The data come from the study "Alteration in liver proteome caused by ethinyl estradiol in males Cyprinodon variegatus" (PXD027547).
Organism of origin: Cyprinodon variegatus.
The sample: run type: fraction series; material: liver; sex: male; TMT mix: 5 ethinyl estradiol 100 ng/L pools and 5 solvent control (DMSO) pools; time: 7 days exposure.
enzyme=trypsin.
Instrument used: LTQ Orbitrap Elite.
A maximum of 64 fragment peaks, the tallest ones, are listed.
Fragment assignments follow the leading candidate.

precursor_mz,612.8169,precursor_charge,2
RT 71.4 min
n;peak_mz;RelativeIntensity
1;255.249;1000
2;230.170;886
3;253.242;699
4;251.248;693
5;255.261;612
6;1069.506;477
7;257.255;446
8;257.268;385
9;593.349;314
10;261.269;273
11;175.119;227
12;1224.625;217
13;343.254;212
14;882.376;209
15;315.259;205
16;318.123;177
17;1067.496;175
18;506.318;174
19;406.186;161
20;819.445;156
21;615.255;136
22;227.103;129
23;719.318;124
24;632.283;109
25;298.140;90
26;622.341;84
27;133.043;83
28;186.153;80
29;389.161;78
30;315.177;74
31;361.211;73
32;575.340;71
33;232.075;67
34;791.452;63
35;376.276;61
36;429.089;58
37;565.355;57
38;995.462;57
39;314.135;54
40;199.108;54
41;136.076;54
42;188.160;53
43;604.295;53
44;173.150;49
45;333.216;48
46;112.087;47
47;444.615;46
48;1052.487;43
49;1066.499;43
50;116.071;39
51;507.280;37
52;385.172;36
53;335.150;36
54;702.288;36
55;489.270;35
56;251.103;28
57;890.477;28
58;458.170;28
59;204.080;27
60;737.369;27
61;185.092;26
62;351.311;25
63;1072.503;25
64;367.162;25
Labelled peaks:
- y1 +R, 175.119
- y2 +C(cam), 335.150
- y3 +A, 406.186
- y5 +PE, 632.283
- y6 +S, 719.318
- y7 +Y, 882.376
- b1 +(tmt)-I, 343.254
- b2 +Y, 506.318
- b3 +S, 593.349
- b5 +PE, 819.445
- b6 +A, 890.477
- y2-17, 318.123
- y3-17, 389.161
- y5-17, 615.255
- y6-17, 702.288
- b3-18, 575.340
- a1, 315.259
- a3, 565.355
- a5, 791.452
- precursor, 1224.625
- int. PEA, 298.140
- int. SPE, 314.135
- int. SPEA, 385.172
- int. PEAC(cam), 458.170
- imm R-17, 112.087
- imm C(cam), 133.043
- imm Y, 136.076
- cleaved tag, 230.170
Likeliest peptide: (tmt)-IYSPEAC(cam)R (very strong)
Modified residues: a TMT 6/10/11-plex tag on the N-terminus and carbamidomethylation on C7 | Formula: C50[13C]4H86N13[15N]O16S | Error: +1.7 ppm | Bonds covered: 6 of 7 | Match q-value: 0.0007 | Precursor neutral mass: 1223.619 Da | Termini: one end was not made by the enzyme